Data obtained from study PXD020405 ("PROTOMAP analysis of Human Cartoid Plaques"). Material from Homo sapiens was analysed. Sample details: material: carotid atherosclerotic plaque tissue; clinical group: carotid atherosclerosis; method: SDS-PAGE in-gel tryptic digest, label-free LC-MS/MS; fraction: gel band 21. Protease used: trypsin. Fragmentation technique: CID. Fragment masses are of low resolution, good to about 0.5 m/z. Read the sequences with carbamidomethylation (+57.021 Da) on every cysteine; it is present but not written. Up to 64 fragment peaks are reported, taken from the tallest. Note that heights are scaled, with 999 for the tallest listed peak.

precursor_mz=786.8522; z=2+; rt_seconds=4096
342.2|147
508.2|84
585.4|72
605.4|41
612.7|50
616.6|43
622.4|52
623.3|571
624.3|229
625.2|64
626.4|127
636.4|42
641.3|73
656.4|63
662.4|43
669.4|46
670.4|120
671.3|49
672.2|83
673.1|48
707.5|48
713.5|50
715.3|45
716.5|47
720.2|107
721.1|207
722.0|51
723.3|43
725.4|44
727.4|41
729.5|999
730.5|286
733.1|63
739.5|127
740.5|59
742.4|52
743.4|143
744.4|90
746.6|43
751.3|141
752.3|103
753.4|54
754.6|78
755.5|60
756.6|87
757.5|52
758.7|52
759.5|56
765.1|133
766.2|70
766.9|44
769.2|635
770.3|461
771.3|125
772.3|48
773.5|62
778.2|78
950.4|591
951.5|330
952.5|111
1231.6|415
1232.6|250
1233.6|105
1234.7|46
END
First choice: KFQEQECPPSPEP
Probability correct: 0.55
Other contenders: anything else (0.45)
Observed mass: 1571.690 Da
Fragment ions: 729.5 b12 2+, 950.4 b7, 623.3 y6, 1231.6 b10, 951.5 b7 isotope, 1232.6 b10 isotope, 624.3 y6 isotope, 342.2 y3, 508.2 y5-H2O, 773.5 b6-NH3, 605.4 y6-H2O